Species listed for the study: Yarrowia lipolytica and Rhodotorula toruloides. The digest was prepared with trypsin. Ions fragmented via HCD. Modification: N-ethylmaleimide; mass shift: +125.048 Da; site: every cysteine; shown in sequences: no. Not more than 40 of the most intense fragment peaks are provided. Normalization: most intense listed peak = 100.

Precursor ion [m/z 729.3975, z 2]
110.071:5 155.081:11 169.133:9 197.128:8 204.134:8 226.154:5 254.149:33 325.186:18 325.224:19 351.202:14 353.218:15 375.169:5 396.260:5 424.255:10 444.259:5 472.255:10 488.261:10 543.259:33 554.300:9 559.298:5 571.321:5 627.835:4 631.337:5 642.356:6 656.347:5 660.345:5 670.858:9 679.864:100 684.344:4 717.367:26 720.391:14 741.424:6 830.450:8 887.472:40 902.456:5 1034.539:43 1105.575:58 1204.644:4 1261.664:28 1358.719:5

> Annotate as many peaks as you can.
204.134 = y2 +GK | 351.202 = y3 +F | 488.261 = y4 +H | 559.298 = y5 +A | 660.345 = y6 +T | 717.367 = y7 +G | 830.450 = y8 +I | 887.472 = y9 +G | 1034.539 = y10 +F | 1105.575 = y11 +A | 1204.644 = y12 +V | 1261.664 = y13 +G | 631.337 = y13++ | 1358.719 = y14 +P | 679.864 = y14++ | 197.128 = b2 +VP | 254.149 = b3 +G | 353.218 = b4 +V | 424.255 = b5 +A | 571.321 = b6 +F | 741.424 = b8 +GI | 554.300 = b12++ | 627.835 = b13++ +F | 656.347 = b14++ +G | 670.858 = y14-H2O++ | 169.133 = a2 | 226.154 = a3 | 325.224 = a4 | 396.260 = a5 | 720.391 = p-H2O++ | 155.081 = internal PG | 325.186 = internal PGVA | 472.255 = internal PGVAF | 110.071 = imm H

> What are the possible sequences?
VPGVAFGIGTAHFGK (0.99)

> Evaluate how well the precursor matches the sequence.
We calculate m/z 729.3986, so the error is -1.5 ppm.

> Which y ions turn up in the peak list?
y2, y3, y4, y5, y6, y7, y8, y9, y10, y11, y12, y13 and y14.

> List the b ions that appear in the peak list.
b2, b3, b4, b5, b6, b8, b12, b13 and b14.